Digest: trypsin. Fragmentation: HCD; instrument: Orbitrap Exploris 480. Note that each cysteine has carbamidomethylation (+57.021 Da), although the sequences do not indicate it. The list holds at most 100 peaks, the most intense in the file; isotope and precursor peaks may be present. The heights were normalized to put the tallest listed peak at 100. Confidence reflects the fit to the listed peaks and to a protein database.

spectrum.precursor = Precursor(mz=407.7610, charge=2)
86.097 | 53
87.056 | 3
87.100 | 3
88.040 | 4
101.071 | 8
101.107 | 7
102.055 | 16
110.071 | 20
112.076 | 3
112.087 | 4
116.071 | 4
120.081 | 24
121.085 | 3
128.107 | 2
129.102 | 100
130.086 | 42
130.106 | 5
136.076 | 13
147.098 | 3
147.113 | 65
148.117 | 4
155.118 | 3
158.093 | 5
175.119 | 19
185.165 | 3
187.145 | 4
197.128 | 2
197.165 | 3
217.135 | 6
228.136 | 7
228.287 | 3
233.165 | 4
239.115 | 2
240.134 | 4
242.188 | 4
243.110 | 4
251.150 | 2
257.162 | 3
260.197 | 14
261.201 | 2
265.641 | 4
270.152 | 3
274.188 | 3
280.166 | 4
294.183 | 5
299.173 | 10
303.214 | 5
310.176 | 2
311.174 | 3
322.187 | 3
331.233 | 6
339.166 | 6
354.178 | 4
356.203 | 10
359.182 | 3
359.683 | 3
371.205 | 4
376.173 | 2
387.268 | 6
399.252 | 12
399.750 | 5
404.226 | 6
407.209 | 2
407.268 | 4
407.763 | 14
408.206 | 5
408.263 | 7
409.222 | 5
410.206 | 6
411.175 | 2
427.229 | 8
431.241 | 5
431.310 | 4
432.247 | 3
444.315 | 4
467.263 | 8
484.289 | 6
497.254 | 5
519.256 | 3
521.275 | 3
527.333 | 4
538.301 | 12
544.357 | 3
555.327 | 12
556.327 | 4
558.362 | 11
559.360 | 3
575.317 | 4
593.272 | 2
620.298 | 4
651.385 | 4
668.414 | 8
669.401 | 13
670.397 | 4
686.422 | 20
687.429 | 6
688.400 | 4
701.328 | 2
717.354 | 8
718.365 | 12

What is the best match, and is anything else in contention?
KQNLALK
Confidence: 99%

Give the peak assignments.
147.113 is y1; 260.197 is y2; 331.233 is y3; 444.315 is y4; 558.362 is y5; 686.422 is y6; 257.162 is b2; 371.205 is b3; 484.289 is b4; 555.327 is b5; 668.414 is b6; 129.102 is y1-H2O; 130.086 is y1-NH3; 242.188 is y2-H2O; 669.401 is y6-NH3; 240.134 is b2-NH3; 354.178 is b3-NH3; 467.263 is b4-NH3; 538.301 is b5-NH3; 651.385 is b6-NH3; 101.107 is a1; 527.333 is a5; 399.252 is prec-NH3^2; 407.763 is prec^2; 228.136 is int NL; 243.110 is int QN; 299.173 is int NLA; 427.229 is int QNLA; 86.097 is imm L/I; 87.056 is imm N; 101.071 is imm Q; 87.100 is imm L/I 13C; 130.106 is y1-H2O 13C; 148.117 is y1 13C; 261.201 is y2 13C; 399.750 is prec-NH3^2 13C; 408.263 is prec^2 13C; 556.327 is b5 13C; 559.360 is y5 13C; 687.429 is y6 13C

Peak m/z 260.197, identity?
At m/z 260.197 the ion is y2, which denotes the last 2 residues (LK), charge 1+.

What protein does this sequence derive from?
Uncharacterized protein (101746510, A0A8R2DMK0), residues 162 to 168.

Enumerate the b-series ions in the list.
b2, b3, b4, b5 and b6.